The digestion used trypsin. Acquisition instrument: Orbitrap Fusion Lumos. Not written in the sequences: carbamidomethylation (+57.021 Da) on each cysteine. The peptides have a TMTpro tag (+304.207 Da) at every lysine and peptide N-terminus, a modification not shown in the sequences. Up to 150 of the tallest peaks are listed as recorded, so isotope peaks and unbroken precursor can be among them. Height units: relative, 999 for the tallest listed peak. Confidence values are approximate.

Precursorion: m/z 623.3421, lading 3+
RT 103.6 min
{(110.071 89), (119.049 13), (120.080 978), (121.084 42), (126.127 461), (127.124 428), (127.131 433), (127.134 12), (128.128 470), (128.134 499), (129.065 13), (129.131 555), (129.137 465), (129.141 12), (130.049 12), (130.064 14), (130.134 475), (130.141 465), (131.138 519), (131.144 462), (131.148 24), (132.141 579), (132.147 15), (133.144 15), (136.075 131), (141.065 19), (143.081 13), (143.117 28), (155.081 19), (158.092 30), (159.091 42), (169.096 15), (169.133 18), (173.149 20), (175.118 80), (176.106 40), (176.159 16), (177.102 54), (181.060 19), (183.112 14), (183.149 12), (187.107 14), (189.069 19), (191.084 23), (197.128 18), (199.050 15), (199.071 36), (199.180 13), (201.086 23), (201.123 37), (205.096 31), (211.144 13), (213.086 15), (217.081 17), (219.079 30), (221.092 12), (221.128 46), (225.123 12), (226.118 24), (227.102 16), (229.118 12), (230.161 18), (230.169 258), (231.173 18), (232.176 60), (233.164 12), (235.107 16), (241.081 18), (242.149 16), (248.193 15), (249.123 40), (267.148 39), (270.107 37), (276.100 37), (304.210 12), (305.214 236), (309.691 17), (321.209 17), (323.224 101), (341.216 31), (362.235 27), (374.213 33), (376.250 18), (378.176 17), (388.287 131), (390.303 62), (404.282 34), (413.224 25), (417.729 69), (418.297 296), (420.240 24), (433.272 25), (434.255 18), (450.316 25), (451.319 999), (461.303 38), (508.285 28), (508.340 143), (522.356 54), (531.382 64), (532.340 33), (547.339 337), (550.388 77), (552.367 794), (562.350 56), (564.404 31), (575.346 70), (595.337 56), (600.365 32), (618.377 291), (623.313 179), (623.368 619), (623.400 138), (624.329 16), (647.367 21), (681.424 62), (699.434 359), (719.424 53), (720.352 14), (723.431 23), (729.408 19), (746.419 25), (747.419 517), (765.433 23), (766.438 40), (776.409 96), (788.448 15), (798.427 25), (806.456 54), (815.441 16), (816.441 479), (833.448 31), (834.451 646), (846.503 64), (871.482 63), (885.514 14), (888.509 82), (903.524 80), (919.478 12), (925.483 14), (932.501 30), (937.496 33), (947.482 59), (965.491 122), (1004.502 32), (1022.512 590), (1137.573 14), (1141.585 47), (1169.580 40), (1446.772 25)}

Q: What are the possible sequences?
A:
  LEAESMGFFTK [0.99]

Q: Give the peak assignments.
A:
120.08 F immonium
121.08 F immonium M+1
126.13 reporter ion
127.12 reporter ion
127.13 reporter ion
127.13 reporter ion
128.13 reporter ion
128.13 reporter ion
129.13 reporter ion
129.14 reporter ion
129.14 reporter ion
130.13 reporter ion
130.14 reporter ion
131.14 reporter ion
131.14 reporter ion
131.15 reporter ion
132.14 reporter ion
132.15 reporter ion
133.14 reporter ion
177.10 internal GF-CO
189.07 internal MG
191.08 internal SM-CO
199.07 internal ES-H2O
201.09 internal EA
205.10 internal GF
217.08 internal ES
219.08 internal SM
221.13 internal FT-CO
249.12 internal FT
276.10 internal SMG
305.21 whole tag
341.22 y3-H2O++
390.30 a1
418.30 b1
451.32 y1
547.34 b2
552.37 y2
600.37 b3-H2O
618.38 b3
681.42 y3-H2O
699.43 y3
719.42 a4
729.41 b4-H2O
747.42 b4
806.46 a5
816.44 b5-H2O
834.45 b5
846.50 y4
885.51 y5-H2O
903.52 y5
937.50 a6
947.48 b6-H2O
965.49 b6
1004.50 b7-H2O
1022.51 b7
1141.59 a8
1169.58 b8

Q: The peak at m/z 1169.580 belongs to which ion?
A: m/z 1169.580 represents b8, namely the first 8 residues (LEAESMGF), charge 1+.